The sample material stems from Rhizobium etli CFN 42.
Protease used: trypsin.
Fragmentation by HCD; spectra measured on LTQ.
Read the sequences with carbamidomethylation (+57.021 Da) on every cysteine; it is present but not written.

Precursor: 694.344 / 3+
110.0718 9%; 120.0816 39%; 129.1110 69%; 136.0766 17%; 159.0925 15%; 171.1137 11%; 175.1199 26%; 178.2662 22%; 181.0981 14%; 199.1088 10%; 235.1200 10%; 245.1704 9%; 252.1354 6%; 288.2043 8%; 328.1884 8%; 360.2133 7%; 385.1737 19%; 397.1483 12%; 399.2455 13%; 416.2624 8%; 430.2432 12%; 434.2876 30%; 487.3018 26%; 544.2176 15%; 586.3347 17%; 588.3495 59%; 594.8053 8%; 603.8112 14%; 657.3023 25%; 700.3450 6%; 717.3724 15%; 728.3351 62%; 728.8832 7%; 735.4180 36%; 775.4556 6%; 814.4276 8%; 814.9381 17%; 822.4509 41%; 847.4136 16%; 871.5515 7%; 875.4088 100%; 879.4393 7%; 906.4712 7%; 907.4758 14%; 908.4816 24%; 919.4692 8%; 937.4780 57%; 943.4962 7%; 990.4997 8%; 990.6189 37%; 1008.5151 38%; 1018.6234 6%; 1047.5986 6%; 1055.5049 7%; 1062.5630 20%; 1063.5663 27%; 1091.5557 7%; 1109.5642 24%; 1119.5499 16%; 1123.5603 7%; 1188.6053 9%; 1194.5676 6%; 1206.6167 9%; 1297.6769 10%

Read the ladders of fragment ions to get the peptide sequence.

Since the precursor at m/z 694.344 has charge 3+, its neutral mass is 2080.010 Da.

y series, C-terminal end first, starting from the mass of water plus a proton (19.018):
y1 175.1199: +156.1021 = R
y2 288.2043: +113.0844 = L/I
y3 416.2624: +128.0581 = Q
y4 487.3018: +71.0394 = A
y5 588.3495: +101.0477 = T
y6 735.4180: +147.0685 = F
y7 822.4509: +87.0329 = S
y8 937.4780: +115.0271 = D
y9 1008.5151: +71.0371 = A
y10 1109.5642: +101.0491 = T
y11 1206.6167: +97.0525 = P
From the last y ion to the intact peptide (MH+): 874.40 = a gap, left open

b series, N-terminal end first, starting from the mass of a proton (1.007):
b? 397.1483: +396.1410 = a gap, left open
b? 544.2176: +147.0693 = F
b? 657.3023: +113.0847 = L/I
b? 728.3351: +71.0328 = A
b? 875.4088: +147.0737 = F

So far the sequence reads [gap 396.1410]FLAFPTADSFTAQLR, with masses in place of the unread parts. Leu and Ile weigh the same, so both are written L.

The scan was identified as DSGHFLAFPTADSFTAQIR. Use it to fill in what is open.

396.1410: DSGH, 396.139 by calculation
The peptide's calculated mass is 2080.001 Da.

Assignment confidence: 99%
Peak labels: y1 at 175.1199 | y2 at 288.2043 | y3 at 416.2624 | y4 at 487.3018 | y5 at 588.3495 | y6 at 735.4180 | y7 at 822.4509 | y8 at 937.4780 | y9 at 1008.5151 | y10 at 1109.5642 | y11 at 1206.6167 | y11++ at 603.8112 | b4 at 397.1483 | b5 at 544.2176 | b6 at 657.3023 | b7 at 728.3351 | b8 at 875.4088 | y8-H2O at 919.4692 | y9-H2O at 990.4997 | y10-H2O at 1091.5557 | y11-H2O at 1188.6053 | y11-H2O++ at 594.8053 | b10-H2O at 1055.5049 | a7 at 700.3450 | a8 at 847.4136 | int PT-CO at 171.1137 | int PT-H2O at 181.0981 | int PT at 199.1088 | int PTAD at 385.1737 | Imm-H at 110.0718 | Imm-F at 120.0816